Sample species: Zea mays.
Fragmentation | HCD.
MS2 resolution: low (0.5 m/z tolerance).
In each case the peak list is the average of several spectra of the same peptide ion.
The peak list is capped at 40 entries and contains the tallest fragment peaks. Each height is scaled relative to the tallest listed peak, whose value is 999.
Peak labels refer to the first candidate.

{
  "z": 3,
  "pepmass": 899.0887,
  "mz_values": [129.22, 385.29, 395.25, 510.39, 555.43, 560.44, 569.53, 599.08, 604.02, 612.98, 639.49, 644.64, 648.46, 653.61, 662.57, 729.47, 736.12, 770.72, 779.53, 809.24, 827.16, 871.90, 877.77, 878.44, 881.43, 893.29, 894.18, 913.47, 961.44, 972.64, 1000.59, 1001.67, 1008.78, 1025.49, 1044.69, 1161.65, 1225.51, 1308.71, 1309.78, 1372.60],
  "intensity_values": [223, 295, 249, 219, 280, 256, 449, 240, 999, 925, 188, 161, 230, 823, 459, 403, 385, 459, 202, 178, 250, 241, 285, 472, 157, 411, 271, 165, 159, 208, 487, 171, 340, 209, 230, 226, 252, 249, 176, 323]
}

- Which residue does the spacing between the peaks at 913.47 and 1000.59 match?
  They sit 87.12 apart, and that matches serine (S) (residue mass 87.03).

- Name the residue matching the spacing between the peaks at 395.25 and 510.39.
  That is a gap of 115.14, so it matches aspartate (D) (residue mass 115.03).

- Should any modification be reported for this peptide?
  Yes. On the peptide: oxidation on M24.

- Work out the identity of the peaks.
  395.25 = y3, 510.39 = y4, 1025.49 = y9, 1225.51 = y11, 1372.60 = y12, 385.29 = b3, 729.47 = b7, 913.47 = b9, 1000.59 = b10, 569.53 = b11^2, 612.98 = b12^2, 662.57 = b13^2, 736.12 = b14^2, 779.53 = b15^2, 1008.78 = b19^2, 604.02 = b12-H2O^2, 653.61 = b13-H2O^2, 827.16 = b16-H2O^2, 972.64 = a10, 129.22 = a1 or y1-H2O, 1001.67 = b10 M+1

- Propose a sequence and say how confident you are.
  RIDGSVTPSSHSVFSIDDDAVDTM[+15.9949]K
Match confidence: 99%

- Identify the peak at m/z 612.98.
  m/z 612.98 corresponds to b12^2, i.e. the first 12 residues (RIDGSVTPSSHS), charge 2+.

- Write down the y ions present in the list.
  y3, y4, y9, y11 and y12.